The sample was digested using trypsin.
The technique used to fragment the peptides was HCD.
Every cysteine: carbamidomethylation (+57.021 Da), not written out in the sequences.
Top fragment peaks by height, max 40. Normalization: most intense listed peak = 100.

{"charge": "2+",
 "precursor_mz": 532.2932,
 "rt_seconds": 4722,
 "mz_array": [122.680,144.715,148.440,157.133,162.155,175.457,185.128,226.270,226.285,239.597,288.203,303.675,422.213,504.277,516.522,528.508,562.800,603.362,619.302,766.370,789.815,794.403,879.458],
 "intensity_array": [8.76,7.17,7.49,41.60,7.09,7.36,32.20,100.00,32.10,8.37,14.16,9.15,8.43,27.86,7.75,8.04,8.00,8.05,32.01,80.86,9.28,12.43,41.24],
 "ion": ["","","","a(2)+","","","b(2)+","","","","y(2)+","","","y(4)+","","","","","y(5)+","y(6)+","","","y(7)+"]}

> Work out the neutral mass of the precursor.
1062.572 Da. Working: subtract the proton mass 1.00728 from the m/z, then multiply by 2.

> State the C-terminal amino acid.
Arginine, symbol R.

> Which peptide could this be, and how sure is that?
ALLFDSEIR
Estimated confidence: near certain, 99%
Alternatives: none in contention

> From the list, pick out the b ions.
b2.

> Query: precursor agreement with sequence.
Theory gives m/z 532.2928; the error is then +0.8 ppm.

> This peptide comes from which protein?
AAA+ ATPase domain-containing protein (CHLRE_02g078966v5, A0A2K3E0H1, Chlamydomonas reinhardtii), residues 763 to 771.